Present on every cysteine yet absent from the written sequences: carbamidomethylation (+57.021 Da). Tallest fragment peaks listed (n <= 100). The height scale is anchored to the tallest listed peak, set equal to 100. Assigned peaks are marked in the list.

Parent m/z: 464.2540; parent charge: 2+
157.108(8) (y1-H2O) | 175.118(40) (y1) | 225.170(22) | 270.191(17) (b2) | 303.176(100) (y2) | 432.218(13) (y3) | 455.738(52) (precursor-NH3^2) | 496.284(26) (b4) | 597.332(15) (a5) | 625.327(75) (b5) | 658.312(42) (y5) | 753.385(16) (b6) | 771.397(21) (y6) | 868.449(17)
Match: RLPEEQR - 98%
PTMs: none; Error: +0.1 ppm; Order not fixed by the main ion series: P3-E4

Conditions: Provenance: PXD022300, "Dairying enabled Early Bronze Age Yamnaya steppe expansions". Enzyme used for proteolysis: trypsin. Instrument = Q Exactive HF.